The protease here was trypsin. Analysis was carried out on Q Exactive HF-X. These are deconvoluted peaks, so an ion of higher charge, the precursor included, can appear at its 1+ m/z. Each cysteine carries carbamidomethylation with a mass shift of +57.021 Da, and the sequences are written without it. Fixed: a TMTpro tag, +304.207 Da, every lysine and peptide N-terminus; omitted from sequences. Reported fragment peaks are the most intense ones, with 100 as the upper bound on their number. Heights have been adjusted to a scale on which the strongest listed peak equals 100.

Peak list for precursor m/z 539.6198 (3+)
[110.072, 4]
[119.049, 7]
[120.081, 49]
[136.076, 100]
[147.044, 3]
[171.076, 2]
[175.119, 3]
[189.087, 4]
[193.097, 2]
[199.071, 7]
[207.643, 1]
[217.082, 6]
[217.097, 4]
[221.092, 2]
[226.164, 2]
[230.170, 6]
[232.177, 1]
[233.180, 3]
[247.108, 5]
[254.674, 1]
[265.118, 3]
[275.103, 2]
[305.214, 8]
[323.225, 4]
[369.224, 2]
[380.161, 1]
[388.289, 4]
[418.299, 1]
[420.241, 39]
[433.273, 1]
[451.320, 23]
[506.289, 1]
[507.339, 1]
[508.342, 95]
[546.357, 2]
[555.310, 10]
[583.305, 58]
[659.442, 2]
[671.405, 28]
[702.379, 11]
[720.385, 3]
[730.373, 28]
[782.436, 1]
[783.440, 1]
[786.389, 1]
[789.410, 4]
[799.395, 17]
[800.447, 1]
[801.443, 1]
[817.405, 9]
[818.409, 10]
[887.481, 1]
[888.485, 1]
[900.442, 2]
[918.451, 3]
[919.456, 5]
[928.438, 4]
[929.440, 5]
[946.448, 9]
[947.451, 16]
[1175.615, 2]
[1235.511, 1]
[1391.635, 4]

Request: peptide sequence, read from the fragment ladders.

From precursor m/z 539.6198 and charge 3+, the neutral mass comes to 1615.838 Da.

Series: y; read from: C-terminus; start: water plus a proton (19.018):
y1 451.320: +432.302 = K(+304.21)
y2 508.342: +57.022 = G
y3 671.405: +163.063 = Y
y4 800.447: +129.042 = E
y5 887.481: +87.034 = S
Difference between MH+ and the last y ion: 729.36 = a stretch of undetermined residues

b fragments, read from the N-terminus, starting with one proton (1.007):
b1 420.241: +419.234 = D with the terminal +304.21
b2 583.305: +163.064 = Y
b3 730.373: +147.068 = F
b4 817.405: +87.032 = S
b5 946.448: +129.043 = E
How far from the last b ion to MH+ minus water? 652.39 = a stretch of undetermined residues

Matched peptide: DYFSEYGK. Calculated mass: 1615.838 Da.

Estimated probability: 0.99
Peak annotations: 451.320 -> y1 | 226.164 -> y1²⁺ | 508.342 -> y2 | 254.674 -> y2²⁺ | 671.405 -> y3 | 800.447 -> y4 | 887.481 -> y5 | 420.241 -> b1 | 583.305 -> b2 | 730.373 -> b3 | 817.405 -> b4 | 946.448 -> b5 | 782.436 -> y4-H2O | 799.395 -> b4-H2O | 928.438 -> b5-H2O | 555.310 -> a2 | 702.379 -> a3 | 789.410 -> a4 | 918.451 -> a5 | 189.087 -> int SE-CO | 193.097 -> int YG-CO | 199.071 -> int SE-H2O | 217.082 -> int SE | 221.092 -> int YG | 120.081 -> imm F | 136.076 -> imm Y | 305.214 -> tag ion | 888.485 -> y5 M+1